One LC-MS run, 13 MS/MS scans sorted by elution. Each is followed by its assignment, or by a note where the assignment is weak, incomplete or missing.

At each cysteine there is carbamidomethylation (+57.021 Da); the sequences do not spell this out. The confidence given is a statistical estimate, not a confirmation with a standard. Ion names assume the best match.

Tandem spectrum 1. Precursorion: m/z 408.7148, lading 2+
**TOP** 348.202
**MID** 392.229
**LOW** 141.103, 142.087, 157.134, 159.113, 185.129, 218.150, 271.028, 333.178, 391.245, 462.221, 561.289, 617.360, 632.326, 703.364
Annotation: no assignments
Best match: EAAADLAR [0.60]
Apparently also in the isolation window: LAAVEDAK, 2+, precursor 408.73. Ions: 185.129: b2 | 218.150: y2 | 333.178: y3 | 462.221: y4 | 561.289: y5 | 632.326: y6 | 703.364: y7

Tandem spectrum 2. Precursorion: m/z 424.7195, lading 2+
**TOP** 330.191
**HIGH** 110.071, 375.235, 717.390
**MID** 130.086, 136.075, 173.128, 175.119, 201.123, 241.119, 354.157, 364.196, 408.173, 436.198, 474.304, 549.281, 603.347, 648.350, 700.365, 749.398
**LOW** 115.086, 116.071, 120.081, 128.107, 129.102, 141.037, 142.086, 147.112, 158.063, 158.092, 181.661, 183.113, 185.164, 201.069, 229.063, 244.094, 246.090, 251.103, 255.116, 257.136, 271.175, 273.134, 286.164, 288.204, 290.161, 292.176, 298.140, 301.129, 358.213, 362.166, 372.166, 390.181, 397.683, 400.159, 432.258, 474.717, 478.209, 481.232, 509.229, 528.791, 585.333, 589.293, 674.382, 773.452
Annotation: 158.092: y1-NH3 | 175.119: y1 | 229.063: b2-NH3 | 246.090: b2 | 271.175: y2-NH3 | 288.204: y2 | 358.213: y3-NH3 | 375.235: y3 | 474.304: y4 | 585.333: y5-H2O | 603.347: y5 | 700.365: y6-NH3 | 717.390: y6
Best match: MNEVSIR [0.99]
Monoisotopic mass: 847.4222 Da
Explained intensity: 26%

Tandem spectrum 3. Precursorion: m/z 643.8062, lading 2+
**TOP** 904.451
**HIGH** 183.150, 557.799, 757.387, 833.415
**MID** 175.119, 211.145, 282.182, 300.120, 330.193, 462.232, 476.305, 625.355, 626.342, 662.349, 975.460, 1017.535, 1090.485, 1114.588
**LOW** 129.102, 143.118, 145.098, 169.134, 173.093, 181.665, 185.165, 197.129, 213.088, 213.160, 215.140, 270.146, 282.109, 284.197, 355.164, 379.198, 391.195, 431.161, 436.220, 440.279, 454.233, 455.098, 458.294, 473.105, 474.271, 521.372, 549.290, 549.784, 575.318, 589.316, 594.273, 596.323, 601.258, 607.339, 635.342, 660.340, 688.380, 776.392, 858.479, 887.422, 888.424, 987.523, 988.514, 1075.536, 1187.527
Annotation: 169.134: a2 | 175.119: y1 | 197.129: b2 | 379.198: y7^2 | 474.271: y4 | 594.273: y11^2 | 660.340: y6 | 757.387: y7 | 888.424: y8 | 975.460: y9 | 1090.485: y10 | 1187.527: y11
Best match: VPDSMPADAVER [0.99]
Monoisotopic mass: 1285.5973 Da
Explained intensity: 17%
Apparently also in the isolation window: TAPLAGNSIATDR, 2+, precursor 643.84. Ions: 173.093: b2 | 270.146: b3 | 391.195: y3 | 462.232: y4 | 575.318: y5 | 662.349: y6 | 776.392: y7 | 833.415: y8 | 904.451: y9 | 1017.535: y10 | 1114.588: y11

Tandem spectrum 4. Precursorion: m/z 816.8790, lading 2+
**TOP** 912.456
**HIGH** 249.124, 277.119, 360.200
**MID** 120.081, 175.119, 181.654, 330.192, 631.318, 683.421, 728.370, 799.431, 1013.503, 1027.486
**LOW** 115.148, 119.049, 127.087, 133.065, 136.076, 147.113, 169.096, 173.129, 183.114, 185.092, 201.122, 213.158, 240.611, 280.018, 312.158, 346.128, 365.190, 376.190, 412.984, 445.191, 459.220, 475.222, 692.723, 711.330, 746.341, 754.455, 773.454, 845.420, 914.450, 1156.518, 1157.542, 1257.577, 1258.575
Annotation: 120.081: imm. F | 173.129: int VT-CO | 175.119: y1 | 183.114: int VT-H2O | 185.092: int PS | 201.122: int VT | 249.124: a2 | 277.119: b2 | 346.128: int TED | 360.200: y3 | 376.190: b3 | 445.191: int VTED | 459.220: b4-H2O | 475.222: y4 | 631.318: y6 | 728.370: y7 | 912.456: y9 | 1027.486: y10 | 1156.518: y11 | 1257.577: y12
Best match: FEVTEDPSPGVDGQR [0.99]
Monoisotopic mass: 1631.7427 Da
Explained intensity: 66%

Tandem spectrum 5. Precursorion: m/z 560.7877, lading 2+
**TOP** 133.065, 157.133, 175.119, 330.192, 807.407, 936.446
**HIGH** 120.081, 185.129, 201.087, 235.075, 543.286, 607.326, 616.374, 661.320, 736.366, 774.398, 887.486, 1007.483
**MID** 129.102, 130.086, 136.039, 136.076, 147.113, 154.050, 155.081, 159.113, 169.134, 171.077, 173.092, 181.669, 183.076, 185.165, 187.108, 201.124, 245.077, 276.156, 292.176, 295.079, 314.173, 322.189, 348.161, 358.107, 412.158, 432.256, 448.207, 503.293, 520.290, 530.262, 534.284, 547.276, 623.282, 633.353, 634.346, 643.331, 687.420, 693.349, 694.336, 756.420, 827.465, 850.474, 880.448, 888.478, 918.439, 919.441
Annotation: 157.133: a2 | 175.119: y1 | 185.129: b2 | 314.173: b3 | 520.290: y4 | 607.326: y5 | 736.366: y6 | 807.407: y7 | 918.439: y8-H2O | 936.446: y8 | 1007.483: y9
Best match: LAEAESTMIR [0.99]
Monoisotopic mass: 1119.5594 Da
Explained intensity: 30%

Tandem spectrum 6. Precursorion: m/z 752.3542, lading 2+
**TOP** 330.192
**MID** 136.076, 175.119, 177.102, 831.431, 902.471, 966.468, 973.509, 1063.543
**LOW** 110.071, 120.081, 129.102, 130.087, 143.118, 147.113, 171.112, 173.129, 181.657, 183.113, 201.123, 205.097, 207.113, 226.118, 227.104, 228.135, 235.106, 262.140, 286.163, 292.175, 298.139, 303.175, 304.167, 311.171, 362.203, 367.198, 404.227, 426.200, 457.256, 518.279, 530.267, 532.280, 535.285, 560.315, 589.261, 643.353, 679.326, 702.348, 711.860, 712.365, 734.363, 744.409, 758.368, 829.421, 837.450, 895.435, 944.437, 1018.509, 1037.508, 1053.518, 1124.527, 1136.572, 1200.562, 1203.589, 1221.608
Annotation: 110.071: imm. H | 129.102: y1-H2O | 130.087: y1-NH3 | 136.076: imm. Y | 147.113: y1 | 262.140: y2 | 1053.518: y8 | 1124.527: y9
Best match: NQHAYCQQVLDK [0.90]
Monoisotopic mass: 1502.6936 Da
Explained intensity: 10%
Apparently also in the isolation window: GFVYAASTM[Oxidation]GVTGAR, 2+, precursor 752.37. Ions: 175.119: y1 | 205.097: b2 | 303.175: y3 | 304.167: b3 | 404.227: y4 | 560.315: y6 | 895.435: y9 | 966.468: y10 | 1037.508: y11 | 1200.562: y12

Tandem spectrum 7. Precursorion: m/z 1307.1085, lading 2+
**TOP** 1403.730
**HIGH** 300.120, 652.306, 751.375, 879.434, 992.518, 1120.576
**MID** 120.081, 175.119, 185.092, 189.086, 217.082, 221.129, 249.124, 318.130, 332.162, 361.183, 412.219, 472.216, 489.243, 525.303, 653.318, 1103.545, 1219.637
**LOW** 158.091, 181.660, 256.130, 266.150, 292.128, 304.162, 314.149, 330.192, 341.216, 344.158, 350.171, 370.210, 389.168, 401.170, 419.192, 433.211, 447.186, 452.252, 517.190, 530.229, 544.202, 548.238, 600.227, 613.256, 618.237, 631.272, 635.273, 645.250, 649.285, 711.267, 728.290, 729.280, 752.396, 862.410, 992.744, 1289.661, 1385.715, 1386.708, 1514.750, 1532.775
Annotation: 120.081: imm. F | 158.091: y1-NH3 | 175.119: y1 | 185.092: int PS | 189.086: a2 | 217.082: b2 | 221.129: int TF-CO | 249.124: int TF | 292.128: int YQ | 300.120: b3-H2O | 304.162: y2 | 318.130: b3 | 332.162: int TFT-H2O | 341.216: int VQI | 344.158: y3-NH3 | 350.171: int TFT | 361.183: y3 | 370.210: int QIQ | 389.168: int TTAD | 412.219: int QPSV | 447.186: b4-H2O | 472.216: y4-NH3 | 489.243: y4 | 525.303: int PSVQI | 548.238: b5-H2O | 635.273: y5-NH3 | 649.285: b6-H2O | 652.306: y5 | 751.375: y6 | 862.410: y7-NH3 | 879.434: y7 | 992.518: y8 | 1103.545: y9-NH3 | 1120.576: y9 | 1219.637: y10 | 1289.661: y11-NH3 | 1385.715: y12-H2O | 1386.708: y12-NH3 | 1403.730: y12 | 1514.750: y13-NH3
Best match: SETFTTADDNQPSVQIQVYQGER [0.99]
Monoisotopic mass: 2612.1991 Da
Explained intensity: 83%

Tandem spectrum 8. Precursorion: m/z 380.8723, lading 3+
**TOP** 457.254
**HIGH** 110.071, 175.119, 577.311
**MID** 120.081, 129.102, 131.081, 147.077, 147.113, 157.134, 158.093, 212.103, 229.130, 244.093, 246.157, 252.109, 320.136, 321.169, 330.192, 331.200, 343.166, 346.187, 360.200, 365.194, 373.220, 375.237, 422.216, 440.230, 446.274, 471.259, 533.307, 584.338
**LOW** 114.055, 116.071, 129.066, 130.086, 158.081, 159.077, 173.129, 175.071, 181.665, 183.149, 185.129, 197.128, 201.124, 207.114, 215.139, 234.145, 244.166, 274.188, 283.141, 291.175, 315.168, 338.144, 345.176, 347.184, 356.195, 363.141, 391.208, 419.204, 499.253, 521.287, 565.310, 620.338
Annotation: 110.071: imm. H | 158.093: y1-NH3 | 175.119: y1 | 252.109: b2 | 274.188: y2 | 345.176: int VSSA | 347.184: b3-H2O | 365.194: b3 | 375.237: y3 | 422.216: b4 | 446.274: y4 | 521.287: b5 | 533.307: y5 | 620.338: y6
Best match: HNLGVSSATVR [0.90]
Monoisotopic mass: 1139.6047 Da
Explained intensity: 26%

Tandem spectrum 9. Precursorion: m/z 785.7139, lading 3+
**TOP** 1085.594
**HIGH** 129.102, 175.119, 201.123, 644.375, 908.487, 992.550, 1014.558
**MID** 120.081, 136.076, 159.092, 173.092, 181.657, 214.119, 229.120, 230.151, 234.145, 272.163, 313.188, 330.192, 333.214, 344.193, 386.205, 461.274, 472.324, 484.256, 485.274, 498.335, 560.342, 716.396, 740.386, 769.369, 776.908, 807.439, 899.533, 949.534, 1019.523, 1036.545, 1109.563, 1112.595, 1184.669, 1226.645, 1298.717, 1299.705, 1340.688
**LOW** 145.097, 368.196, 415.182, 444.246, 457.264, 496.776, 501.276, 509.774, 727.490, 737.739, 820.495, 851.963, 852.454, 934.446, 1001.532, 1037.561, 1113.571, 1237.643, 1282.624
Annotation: 136.076: imm. Y | 159.092: imm. W | 175.119: y1 | 201.123: a2 | 229.120: b2 | 272.163: a3 | 415.182: b4 | 472.324: y4 | 509.774: y9-H2O^2 | 644.375: y6 | 807.439: y7 | 908.487: y8 | 1019.523: y9-NH3 | 1036.545: y9
Best match: DLADYIQEQGWQTYGDVVVR [0.90]
Monoisotopic mass: 2354.1179 Da
Explained intensity: 26%
Apparently also in the isolation window: TKNNYEFLVQVSK, 2+, precursor 785.42. Ions: 230.151: b2 | 234.145: y2 | 333.214: y3 | 344.193: b3 | 461.274: y4 | 560.342: y5 | 820.495: y7 | 949.534: y8 | 1109.563: b9 | 1112.595: y9 | 1226.645: y10 | 1340.688: y11

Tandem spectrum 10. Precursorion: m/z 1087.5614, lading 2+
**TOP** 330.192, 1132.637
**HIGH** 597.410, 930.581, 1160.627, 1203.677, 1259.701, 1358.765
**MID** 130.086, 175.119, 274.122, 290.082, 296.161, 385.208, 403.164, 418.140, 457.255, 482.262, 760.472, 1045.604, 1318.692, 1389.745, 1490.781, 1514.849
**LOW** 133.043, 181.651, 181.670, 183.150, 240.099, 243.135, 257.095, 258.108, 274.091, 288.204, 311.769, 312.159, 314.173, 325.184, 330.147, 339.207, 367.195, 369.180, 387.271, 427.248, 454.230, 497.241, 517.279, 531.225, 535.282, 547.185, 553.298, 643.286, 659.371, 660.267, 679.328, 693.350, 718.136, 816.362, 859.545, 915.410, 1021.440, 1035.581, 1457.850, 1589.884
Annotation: 133.043: imm. C(cam) | 175.119: y1 | 240.099: int EQ-H2O | 258.108: int EQ | 274.122: b2 | 288.204: y2 | 290.082: int CE | 314.173: int VVD | 385.208: int EGVV | 387.271: y3 | 403.164: b3 | 418.140: int CEQ | 531.225: b4 | 547.185: int CEQE | 597.410: y5 | 660.267: b5 | 760.472: y6 | 816.362: b7 | 859.545: y7 | 930.581: y8 | 1045.604: y9 | 1160.627: y10 | 1259.701: y11 | 1358.765: y12 | 1457.850: y13 | 1514.849: y14
Best match: ICEQEGVVVDDAVYPLVIR [0.99]
Monoisotopic mass: 2173.1089 Da
Explained intensity: 50%

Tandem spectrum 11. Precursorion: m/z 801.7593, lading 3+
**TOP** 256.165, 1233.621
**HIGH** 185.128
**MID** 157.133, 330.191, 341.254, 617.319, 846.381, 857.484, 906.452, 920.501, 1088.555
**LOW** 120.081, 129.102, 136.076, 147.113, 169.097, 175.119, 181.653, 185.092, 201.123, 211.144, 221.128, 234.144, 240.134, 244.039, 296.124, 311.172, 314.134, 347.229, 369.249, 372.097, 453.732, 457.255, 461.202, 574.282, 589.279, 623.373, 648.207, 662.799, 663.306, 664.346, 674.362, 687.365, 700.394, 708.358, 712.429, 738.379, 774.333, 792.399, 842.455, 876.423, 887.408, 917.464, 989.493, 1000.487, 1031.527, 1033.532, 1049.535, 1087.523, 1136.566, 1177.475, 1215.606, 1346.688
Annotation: 129.102: y1-H2O | 147.113: y1 | 234.144: y2 | 453.732: y8^2 | 664.346: b14^2 | 708.358: y6 | 842.455: y8-CH4SO | 876.423: b9 | 906.452: y8 | 989.493: b10 | 1088.555: b11
Best match: AGPPTVHSEIVPAAAVPTLVDM[Oxidation]SK [0.90]
Monoisotopic mass: 2402.2515 Da
Explained intensity: 12%
Apparently also in the isolation window: ALALPSEPAEYLLSK, 2+, precursor 801.44. Ions: 185.128: b2 | 256.165: b3 | 347.229: y3 | 369.249: b4 | 623.373: y5 | 920.501: y8

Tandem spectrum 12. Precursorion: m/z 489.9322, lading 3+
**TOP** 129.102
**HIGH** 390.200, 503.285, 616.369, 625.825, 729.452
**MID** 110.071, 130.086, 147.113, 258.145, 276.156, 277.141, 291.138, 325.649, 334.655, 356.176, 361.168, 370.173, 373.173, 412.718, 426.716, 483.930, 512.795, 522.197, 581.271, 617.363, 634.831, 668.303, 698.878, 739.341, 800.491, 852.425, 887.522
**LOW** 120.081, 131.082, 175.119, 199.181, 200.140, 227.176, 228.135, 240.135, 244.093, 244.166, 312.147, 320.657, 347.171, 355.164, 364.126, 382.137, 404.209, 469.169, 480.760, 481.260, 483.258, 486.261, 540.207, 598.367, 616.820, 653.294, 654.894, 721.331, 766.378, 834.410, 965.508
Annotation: 110.071: imm. H | 129.102: y1-H2O | 130.086: y1-NH3 | 147.113: y1 | 199.181: int IL-CO | 200.140: b2 | 227.176: int IL | 228.135: int LN | 244.093: int NE | 258.145: y2-H2O | 276.156: y2 | 291.138: b5^2 | 325.649: b6-H2O^2 | 334.655: b6^2 | 361.168: b7-H2O^2 | 364.126: int EDH-H2O | 370.173: b7^2 | 373.173: y3-NH3 | 382.137: int EDH | 390.200: y3 | 426.716: b8^2 | 469.169: int EDHS | 483.258: b9^2 | 483.930: precursor-H2O^3 | 486.261: y4-NH3 | 503.285: y4 | 512.795: y9^2 | 581.271: b5 | 616.369: y5 | 625.825: y11-H2O^2 | 634.831: y11^2 | 668.303: b6 | 698.878: y12^2 | 721.331: b7-H2O | 729.452: y6 | 739.341: b7 | 800.491: y7 | 834.410: b8-H2O | 852.425: b8 | 887.522: y8 | 965.508: b9
Best match: AKEDHSAILLNEK [0.99]
Monoisotopic mass: 1466.7729 Da
Explained intensity: 79%

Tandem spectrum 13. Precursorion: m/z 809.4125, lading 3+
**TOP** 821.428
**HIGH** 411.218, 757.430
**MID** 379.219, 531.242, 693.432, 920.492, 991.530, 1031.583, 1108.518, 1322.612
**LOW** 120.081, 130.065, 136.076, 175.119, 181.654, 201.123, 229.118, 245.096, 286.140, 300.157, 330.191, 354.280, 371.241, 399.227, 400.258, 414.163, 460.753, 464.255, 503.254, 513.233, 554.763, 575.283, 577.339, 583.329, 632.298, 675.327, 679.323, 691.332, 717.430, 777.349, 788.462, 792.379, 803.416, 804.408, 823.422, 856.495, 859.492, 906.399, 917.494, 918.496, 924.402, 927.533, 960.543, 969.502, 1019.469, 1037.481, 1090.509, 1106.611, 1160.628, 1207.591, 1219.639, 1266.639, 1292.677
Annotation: 136.076: imm. Y | 201.123: int VT | 229.118: int EV | 245.096: int PM[Oxidation] | 286.140: int AVD | 300.157: int DLA | 379.219: y7-CH4SO^2 | 399.227: int LAVD | 400.258: y4-CH4SO | 411.218: y7^2 | 414.163: b5-H2O | 460.753: y8^2 | 464.255: y4 | 513.233: b6-H2O | 531.242: b6 | 577.339: y5 | 632.298: b7 | 675.327: int PM[Oxidation]IGM[Oxidation]L | 757.430: y7-CH4SO | 777.349: b8-H2O | 803.416: precursor-H2O^3 | 804.408: y7-NH3 | 821.428: y7 | 856.495: y8-CH4SO | 920.492: y8 | 924.402: b9 | 927.533: y9-CH4SO | 991.530: y9 | 1019.469: b10-H2O | 1037.481: b10 | 1090.509: b11-H2O | 1108.518: b11 | 1207.591: b12 | 1219.639: y11 | 1322.612: b13
Best match: GSGTEVTYELAVDLAVPM[Oxidation]IGM[Oxidation]LK [0.99]
Monoisotopic mass: 2425.2121 Da
Explained intensity: 72%

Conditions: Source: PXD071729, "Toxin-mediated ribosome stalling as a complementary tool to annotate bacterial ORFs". The origin of the sample is Mycobacterium tuberculosis H37Rv. Protease: trypsin. Measurements were performed with Orbitrap Eclipse as the instrument.